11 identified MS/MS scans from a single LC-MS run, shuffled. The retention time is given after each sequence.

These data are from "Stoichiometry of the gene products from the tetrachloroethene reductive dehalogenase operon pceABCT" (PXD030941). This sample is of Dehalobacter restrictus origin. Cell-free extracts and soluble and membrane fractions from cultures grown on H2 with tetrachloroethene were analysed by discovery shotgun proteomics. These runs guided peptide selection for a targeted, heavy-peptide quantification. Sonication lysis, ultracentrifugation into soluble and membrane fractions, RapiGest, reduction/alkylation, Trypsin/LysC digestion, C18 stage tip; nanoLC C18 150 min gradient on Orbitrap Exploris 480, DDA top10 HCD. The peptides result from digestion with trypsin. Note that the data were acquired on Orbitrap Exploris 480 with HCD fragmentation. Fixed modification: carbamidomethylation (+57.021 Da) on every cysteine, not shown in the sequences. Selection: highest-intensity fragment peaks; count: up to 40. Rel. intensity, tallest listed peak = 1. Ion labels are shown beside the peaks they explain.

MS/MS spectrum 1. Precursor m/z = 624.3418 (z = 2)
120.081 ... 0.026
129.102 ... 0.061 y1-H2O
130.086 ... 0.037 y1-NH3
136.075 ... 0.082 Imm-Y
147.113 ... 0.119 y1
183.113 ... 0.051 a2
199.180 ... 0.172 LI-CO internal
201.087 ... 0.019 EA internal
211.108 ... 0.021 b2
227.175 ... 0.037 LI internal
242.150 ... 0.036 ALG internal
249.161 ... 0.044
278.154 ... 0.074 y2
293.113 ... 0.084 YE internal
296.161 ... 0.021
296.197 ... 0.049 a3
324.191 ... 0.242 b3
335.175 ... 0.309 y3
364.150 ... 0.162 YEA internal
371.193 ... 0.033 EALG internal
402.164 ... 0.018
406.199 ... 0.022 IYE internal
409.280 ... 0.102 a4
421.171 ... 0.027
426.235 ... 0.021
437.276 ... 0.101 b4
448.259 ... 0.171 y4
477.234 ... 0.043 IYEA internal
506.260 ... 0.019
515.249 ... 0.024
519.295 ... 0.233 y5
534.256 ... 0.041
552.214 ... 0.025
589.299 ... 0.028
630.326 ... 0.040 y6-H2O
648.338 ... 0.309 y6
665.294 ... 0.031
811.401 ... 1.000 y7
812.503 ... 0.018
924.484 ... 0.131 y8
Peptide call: (-17.03)-QVLIYEALGMK
Conf.: firm
Recorded at 77.9 min

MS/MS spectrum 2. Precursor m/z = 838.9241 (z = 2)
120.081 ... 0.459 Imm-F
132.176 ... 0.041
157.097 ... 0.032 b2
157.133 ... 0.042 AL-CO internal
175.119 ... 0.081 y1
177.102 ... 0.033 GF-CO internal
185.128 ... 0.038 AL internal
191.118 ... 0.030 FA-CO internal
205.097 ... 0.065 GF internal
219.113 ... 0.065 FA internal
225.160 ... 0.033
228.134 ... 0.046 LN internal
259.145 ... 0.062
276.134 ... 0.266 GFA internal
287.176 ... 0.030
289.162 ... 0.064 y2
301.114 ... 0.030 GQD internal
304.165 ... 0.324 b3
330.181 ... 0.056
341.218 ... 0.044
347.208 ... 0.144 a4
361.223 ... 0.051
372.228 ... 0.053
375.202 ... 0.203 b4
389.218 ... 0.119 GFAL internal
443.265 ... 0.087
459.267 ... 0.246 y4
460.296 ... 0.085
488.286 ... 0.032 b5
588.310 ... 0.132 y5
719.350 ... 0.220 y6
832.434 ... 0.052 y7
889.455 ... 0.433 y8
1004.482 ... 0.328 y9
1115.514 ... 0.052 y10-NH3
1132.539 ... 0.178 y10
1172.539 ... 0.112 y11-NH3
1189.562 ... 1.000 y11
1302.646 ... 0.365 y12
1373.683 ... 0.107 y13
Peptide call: VGFALGQDGLMEGLNR
Conf.: firm
Recorded at 67.6 min

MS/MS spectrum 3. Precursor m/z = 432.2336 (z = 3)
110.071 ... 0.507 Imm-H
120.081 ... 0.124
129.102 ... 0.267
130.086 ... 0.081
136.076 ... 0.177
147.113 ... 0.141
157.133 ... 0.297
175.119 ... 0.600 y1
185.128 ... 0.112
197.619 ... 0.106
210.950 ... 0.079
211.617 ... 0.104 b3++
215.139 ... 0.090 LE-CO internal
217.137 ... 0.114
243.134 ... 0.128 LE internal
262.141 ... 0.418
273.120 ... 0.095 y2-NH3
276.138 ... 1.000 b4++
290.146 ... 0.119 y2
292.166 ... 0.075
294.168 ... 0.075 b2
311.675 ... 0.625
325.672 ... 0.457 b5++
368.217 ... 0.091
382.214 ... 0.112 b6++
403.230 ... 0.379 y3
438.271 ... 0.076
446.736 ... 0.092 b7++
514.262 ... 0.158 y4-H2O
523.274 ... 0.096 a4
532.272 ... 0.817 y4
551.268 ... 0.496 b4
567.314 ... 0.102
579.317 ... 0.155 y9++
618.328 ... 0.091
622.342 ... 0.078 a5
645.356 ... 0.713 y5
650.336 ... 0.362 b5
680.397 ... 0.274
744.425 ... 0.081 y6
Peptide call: HRQEVLELDR
Conf.: firm
Recorded at 42.7 min

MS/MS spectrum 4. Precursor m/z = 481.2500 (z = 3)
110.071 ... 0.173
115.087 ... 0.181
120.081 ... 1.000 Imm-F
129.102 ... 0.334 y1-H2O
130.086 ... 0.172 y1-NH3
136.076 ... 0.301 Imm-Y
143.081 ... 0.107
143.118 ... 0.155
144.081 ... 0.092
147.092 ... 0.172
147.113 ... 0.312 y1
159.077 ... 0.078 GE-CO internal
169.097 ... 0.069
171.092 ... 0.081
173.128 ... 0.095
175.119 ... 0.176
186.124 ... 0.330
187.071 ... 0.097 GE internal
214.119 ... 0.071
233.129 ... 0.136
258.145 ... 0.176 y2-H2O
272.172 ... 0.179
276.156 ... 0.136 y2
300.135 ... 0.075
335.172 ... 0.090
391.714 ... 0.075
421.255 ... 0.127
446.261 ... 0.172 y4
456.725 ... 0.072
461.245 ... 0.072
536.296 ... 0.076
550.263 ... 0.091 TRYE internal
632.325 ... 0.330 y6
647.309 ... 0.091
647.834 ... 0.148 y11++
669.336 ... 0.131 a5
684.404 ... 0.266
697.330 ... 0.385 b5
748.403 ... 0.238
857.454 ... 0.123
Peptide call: FTRYELGEGIEK
Conf.: firm
Recorded at 50.7 min

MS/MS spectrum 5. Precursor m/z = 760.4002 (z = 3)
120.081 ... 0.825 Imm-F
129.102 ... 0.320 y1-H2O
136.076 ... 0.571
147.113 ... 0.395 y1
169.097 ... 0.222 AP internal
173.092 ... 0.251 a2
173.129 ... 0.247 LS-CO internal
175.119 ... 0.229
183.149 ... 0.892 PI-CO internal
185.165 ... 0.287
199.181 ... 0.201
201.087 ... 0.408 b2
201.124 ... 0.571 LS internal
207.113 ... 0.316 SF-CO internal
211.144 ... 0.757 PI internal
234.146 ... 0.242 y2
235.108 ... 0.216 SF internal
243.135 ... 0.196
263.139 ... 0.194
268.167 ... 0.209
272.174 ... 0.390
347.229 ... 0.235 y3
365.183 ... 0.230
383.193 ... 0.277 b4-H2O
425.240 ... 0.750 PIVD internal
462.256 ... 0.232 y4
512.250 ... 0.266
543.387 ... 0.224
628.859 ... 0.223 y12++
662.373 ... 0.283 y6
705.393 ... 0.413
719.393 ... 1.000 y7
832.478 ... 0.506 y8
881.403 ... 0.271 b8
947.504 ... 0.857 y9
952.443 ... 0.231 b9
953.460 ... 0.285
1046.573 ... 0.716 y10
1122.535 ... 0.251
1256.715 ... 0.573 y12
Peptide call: EALSFFDAAAPIVDLGTVDLSK
Conf.: firm
Recorded at 77.7 min

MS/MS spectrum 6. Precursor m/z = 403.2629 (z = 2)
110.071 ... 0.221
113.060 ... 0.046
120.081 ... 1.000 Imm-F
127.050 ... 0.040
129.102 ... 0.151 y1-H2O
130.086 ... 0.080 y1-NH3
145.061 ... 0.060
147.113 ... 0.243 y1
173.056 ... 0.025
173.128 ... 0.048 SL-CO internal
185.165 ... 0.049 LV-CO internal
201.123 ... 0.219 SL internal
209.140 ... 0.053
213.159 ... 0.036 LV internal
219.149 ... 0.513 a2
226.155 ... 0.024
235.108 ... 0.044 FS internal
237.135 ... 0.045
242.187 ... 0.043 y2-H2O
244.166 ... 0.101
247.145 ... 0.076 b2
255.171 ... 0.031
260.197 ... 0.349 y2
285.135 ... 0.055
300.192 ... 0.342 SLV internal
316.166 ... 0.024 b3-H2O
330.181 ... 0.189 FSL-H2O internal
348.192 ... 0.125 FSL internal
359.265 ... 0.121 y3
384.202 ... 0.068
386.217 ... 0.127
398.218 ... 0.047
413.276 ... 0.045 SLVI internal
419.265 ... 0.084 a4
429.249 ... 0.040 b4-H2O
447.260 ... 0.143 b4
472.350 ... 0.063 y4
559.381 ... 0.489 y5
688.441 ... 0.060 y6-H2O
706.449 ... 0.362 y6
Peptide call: VFSLVIK
Conf.: firm
Recorded at 60.9 min

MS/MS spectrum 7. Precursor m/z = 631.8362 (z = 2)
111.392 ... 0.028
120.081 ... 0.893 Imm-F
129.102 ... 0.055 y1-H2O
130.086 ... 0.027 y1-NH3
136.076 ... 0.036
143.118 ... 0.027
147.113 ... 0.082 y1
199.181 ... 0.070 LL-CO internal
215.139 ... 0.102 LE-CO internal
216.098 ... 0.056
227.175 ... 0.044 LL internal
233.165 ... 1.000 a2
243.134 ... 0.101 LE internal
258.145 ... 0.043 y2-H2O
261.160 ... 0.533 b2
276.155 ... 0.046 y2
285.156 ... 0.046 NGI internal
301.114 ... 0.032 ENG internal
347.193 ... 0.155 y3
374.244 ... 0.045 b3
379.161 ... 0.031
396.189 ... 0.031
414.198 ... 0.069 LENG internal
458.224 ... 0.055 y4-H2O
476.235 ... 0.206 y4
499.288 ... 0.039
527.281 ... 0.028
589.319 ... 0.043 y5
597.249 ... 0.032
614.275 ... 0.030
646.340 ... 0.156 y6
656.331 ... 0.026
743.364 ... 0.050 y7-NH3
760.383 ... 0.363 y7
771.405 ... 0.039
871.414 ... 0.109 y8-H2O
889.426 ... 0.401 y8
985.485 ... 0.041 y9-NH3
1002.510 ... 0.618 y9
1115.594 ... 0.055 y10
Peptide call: FLLENGIEAEK
Conf.: firm
Recorded at 58.3 min

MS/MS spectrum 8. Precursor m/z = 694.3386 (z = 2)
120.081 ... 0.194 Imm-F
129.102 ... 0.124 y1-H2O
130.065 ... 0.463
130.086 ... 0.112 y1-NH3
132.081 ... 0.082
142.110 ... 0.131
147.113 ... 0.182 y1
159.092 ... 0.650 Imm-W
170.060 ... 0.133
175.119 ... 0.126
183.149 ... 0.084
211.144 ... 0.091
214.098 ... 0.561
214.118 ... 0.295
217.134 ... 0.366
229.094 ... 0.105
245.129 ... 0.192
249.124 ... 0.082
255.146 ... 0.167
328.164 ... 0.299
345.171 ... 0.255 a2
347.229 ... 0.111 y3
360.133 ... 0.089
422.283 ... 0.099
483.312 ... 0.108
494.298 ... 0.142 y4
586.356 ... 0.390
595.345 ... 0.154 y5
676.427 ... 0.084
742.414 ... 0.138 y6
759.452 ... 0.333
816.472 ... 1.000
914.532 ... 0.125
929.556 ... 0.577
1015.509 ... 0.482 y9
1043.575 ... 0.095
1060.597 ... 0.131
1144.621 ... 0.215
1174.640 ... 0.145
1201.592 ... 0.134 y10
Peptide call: WWGSEFTFTVK
Conf.: firm
Probably mixed in: VNNMLGPFLNLR [z=2] - y1 175.119, b2 214.118, b3 328.164, y6 759.452, y7 816.472, y8 929.556, y9 1060.597, y10 1174.640
Recorded at 71.2 min

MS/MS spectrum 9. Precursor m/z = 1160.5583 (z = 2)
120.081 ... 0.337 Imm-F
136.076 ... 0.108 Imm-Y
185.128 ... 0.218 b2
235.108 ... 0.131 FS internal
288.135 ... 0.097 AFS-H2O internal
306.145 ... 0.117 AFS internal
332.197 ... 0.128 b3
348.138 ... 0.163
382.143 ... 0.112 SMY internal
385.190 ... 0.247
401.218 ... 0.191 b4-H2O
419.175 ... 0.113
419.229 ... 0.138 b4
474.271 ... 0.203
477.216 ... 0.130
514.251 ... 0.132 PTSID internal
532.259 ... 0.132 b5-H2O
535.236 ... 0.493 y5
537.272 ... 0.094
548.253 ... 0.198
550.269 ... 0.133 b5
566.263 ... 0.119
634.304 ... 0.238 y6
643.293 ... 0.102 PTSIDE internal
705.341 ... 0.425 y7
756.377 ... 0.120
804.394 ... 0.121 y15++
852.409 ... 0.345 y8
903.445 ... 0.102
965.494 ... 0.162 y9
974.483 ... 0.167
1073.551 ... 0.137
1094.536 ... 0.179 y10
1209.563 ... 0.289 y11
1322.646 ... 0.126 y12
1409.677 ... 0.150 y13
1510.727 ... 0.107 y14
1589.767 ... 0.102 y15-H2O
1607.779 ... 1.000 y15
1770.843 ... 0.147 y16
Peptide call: LAFSMYPTSIDELFAVSDADK
Conf.: firm
Recorded at 76.3 min

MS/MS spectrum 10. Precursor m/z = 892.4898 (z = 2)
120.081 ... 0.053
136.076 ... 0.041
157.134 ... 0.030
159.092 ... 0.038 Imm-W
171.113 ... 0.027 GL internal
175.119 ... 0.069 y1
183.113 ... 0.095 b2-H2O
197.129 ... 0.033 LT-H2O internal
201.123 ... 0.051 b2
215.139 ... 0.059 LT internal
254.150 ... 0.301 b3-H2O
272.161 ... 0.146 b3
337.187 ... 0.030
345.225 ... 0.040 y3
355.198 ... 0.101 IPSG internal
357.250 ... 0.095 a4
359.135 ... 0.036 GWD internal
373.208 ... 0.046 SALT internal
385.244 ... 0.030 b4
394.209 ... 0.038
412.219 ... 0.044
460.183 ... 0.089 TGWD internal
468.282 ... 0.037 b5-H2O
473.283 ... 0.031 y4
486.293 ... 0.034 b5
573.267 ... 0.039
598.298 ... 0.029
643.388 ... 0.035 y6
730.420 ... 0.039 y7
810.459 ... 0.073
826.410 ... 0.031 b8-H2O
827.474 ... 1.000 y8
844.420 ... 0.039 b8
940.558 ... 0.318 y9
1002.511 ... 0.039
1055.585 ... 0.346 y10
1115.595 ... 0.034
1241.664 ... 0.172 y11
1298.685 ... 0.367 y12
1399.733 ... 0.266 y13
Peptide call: LSALTGWDIPSGLQGLR
Conf.: firm
Recorded at 72.0 min

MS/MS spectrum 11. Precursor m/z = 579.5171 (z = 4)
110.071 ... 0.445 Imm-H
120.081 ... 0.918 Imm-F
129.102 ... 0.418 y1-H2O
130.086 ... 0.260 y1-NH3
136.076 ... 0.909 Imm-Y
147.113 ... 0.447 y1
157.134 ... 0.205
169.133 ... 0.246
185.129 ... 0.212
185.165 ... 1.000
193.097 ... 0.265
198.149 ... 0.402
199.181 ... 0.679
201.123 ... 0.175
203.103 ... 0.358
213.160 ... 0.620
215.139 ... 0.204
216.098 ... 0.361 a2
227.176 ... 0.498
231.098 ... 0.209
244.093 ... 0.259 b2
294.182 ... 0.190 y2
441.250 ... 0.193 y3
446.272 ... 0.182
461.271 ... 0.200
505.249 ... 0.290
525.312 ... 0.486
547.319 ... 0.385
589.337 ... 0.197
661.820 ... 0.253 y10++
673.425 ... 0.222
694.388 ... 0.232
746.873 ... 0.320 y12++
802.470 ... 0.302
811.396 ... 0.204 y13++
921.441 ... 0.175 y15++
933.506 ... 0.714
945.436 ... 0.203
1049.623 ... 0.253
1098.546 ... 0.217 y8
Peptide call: NETEGYEGISHFIEHMFFK
Conf.: firm
Recorded at 73.7 min